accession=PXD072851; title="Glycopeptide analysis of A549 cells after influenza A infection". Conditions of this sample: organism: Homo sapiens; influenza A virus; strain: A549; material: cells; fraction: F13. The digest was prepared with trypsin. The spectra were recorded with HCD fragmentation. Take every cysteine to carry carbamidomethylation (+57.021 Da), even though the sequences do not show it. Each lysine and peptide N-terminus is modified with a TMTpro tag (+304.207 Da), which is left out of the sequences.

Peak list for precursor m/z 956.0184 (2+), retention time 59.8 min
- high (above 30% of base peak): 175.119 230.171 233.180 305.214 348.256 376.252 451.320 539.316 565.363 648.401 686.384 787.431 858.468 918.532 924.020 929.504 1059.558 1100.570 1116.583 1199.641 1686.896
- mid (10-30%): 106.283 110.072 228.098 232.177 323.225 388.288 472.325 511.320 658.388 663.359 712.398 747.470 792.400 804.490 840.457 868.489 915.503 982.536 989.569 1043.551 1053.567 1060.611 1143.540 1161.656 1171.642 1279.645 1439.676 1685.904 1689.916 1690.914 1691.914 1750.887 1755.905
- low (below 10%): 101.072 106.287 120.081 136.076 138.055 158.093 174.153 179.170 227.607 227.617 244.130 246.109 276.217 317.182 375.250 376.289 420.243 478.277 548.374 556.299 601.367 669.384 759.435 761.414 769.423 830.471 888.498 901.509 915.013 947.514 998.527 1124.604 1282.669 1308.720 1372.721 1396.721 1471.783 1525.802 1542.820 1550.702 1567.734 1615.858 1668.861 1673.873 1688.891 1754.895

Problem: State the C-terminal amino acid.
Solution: Lysine (K).

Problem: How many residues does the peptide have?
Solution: The peptide is 12 residues long.

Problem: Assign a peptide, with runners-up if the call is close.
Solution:
* AYFTAANGVM(+15.99)NK	0.99

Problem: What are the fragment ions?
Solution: 376.25 b1, 924.02 prec-CH4SO++, 539.32 b2, 451.32 y1, 858.47 b5, 648.40 y3-CH4SO, 686.38 b3, 305.21 whole tag, 787.43 b4, 929.50 b6, 565.36 y2, 348.26 a1, 918.53 y6-CH4SO, 1100.57 b8, 1199.64 b9, 804.49 y5-CH4SO, 1043.55 b7, 989.57 y7-CH4SO, 658.39 a3, 511.32 a2, 712.40 y3, 1060.61 y8-CH4SO, 1171.64 a9, 868.49 y5, 1161.66 y9-CH4SO, 982.54 y6, 840.46 b5-H2O, 1053.57 y7, 747.47 y4-CH4SO, 1282.67 b10-CH4SO, 1471.78 y11-CH4SO, 120.08 immonium F, 830.47 a5, 136.08 immonium Y, 1124.60 y8, 759.44 a4, 1308.72 y10-CH4SO, 901.51 a6, 769.42 b4-H2O, 1396.72 b11-CH4SO, 1372.72 y10, 244.13 internal TAA

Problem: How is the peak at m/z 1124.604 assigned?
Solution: What appears at m/z 1124.604 is y8, namely the last 8 residues (AANGVMNK), charge 1+.

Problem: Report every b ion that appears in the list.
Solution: b1, b2, b3, b4, b5, b6, b7, b8 and b9.

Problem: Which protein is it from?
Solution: Very long chain fatty acid elongase 2 (ELOVL2, Q9NXB9, Homo sapiens), residues 282 to 293.

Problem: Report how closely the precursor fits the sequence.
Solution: Calculation gives m/z 956.0181, hence an error of +0.3 ppm.